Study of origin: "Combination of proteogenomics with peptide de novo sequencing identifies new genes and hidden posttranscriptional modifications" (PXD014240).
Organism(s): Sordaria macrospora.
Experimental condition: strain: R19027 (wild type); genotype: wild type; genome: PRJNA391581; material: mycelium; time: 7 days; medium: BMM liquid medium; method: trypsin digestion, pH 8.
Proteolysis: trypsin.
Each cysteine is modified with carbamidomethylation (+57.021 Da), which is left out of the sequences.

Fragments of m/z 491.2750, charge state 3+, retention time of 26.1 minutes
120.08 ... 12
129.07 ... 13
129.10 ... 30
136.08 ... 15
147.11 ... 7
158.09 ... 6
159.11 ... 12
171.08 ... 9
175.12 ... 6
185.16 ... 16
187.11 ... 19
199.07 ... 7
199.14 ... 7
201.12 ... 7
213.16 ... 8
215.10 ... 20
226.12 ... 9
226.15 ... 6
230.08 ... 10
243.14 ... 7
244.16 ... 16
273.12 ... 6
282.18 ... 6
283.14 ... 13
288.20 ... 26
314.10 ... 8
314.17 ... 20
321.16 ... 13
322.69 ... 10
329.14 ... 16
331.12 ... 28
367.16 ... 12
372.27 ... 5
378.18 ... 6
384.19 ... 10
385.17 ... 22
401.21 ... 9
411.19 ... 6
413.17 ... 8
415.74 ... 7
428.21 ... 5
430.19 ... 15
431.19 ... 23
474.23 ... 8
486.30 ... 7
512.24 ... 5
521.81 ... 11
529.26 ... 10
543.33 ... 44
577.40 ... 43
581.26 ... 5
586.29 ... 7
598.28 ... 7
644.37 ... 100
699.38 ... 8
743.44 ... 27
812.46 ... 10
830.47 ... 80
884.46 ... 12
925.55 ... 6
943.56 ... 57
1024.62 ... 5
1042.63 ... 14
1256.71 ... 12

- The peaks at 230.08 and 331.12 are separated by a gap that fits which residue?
  The difference is 101.04, which corresponds to threonine (T), residue mass 101.05.

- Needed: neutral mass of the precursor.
  Multiplying (m/z − 1.00728) by 3 gives a neutral mass of 1470.803 Da.

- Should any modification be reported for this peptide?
  None.

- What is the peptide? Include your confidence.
  DNTVLVQNKAIEK
Reliability: good
Alternatives: DNTVVLQNKAIEK [speculative]

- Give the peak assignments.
  y1-18	129.10
y1	147.11
b2	230.08
b3-17	314.10
internal AIE	314.17
b3	331.12
b4-17	413.17
y7^2	415.74
b4	430.19
y9^2	521.81
y7-18	812.46
y7	830.47
y9-18	1024.62
y9	1042.63